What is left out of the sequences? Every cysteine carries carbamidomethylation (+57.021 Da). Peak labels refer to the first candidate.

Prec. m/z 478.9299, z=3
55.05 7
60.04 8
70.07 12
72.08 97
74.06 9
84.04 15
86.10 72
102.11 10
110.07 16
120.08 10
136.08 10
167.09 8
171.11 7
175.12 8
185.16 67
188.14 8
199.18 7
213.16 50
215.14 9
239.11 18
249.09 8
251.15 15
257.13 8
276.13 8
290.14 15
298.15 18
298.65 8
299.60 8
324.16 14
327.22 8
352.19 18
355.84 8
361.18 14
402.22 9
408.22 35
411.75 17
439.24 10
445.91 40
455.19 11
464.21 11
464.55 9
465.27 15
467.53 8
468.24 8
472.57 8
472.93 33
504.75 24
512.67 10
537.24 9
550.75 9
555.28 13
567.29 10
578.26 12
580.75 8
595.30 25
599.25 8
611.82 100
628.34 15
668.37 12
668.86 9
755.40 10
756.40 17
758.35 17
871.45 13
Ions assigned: 290.14: y2 | 361.18: y3 | 595.30: y5 | 298.15: y5^2 | 758.35: y6 | 871.45: y7 | 504.75: y8^2 | 555.28: y9^2 | 611.82: y10^2 | 668.37: y11^2 | 445.91: y11^3 | 213.16: b2 | 578.26: y5-17 | 411.75: b7-18^2 | 185.16: a2 | 472.93: precursor-18^3 | 215.14: internal-LT | 239.11: internal-TH | 251.15: internal-HL | 70.07: immonium P | 72.08: immonium V | 86.10: immonium L/I | 110.07: immonium H | 136.08: immonium Y
Rank 1: VILTHLYPHADR
Certainty: very likely
Mods: none
Theoretical neutral mass: 1433.7779 Da
Precursor mass error: -7.0 ppm
Share of listed intensity explained: 63%
Backbone bonds with an ion: 9 of 11
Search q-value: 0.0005
From protein: MBL fold metallo-hydrolase (elaC, I3R891)
Protein's organism: Haloferax mediterranei
Order not fixed by the main ion series: P8-H9, D11-R12

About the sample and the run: Sample origin: Haloferax mediterranei ATCC 33500. Conditions of this sample: strain: R-4 (ATCC 33500); material: membrane fraction (detergent micelles); genotype: wild type; treatment: anaerobic with 50 mM nitrate (denitrifying); time: 6 days anaerobic incubation; medium: 20% salt water with 0.5% yeast extract; extract: Triton X-100 solubilised membrane proteins; method: reversed-phase peptide LC, positive ESI QTOF, Auto MS/MS. Proteins were digested with trypsin. Fragmentation = CID.